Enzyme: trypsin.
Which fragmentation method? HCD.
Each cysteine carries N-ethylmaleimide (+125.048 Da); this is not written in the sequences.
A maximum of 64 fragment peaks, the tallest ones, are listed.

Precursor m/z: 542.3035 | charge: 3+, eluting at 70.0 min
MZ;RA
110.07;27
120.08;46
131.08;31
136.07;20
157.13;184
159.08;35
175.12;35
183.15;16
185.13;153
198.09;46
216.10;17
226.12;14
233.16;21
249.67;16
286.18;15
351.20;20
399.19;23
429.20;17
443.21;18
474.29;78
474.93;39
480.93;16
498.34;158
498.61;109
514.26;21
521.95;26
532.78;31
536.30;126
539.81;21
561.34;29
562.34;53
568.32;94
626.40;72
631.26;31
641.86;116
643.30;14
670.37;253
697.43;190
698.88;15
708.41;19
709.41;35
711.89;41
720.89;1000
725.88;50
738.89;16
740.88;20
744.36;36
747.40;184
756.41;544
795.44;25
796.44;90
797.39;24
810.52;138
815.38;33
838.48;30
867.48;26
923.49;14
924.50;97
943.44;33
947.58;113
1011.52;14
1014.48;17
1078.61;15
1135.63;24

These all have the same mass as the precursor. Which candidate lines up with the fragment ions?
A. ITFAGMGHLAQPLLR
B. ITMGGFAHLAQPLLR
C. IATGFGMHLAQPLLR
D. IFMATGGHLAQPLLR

(C)
b and y ions matched to peaks: 13 for A, 11 for B, 19 for C and 11 for D.

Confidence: 0.99
Peaks accounted for: {"720.89": "y13²⁺", "756.41": "y14²⁺", "670.37": "y12²⁺", "697.43": "y6", "157.13": "a2", "747.40": "y14-H2O²⁺", "498.34": "y4", "185.13": "b2", "810.52": "y7", "536.30": "precursor-H2O³⁺", "641.86": "y11²⁺", "947.58": "y8", "568.32": "y10²⁺", "474.29": "y8²⁺", "626.40": "y5", "120.08": "imm. F", "711.89": "y13-H2O²⁺", "175.12": "y1", "159.08": "int(TG)", "815.38": "b8", "131.08": "int(TG-CO)", "110.07": "imm. H", "1135.63": "y10", "399.19": "b8-H2O²⁺", "539.81": "y9²⁺", "480.93": "y13³⁺", "249.67": "y4²⁺", "286.18": "b3", "1078.61": "y9", "226.12": "int(QP)"}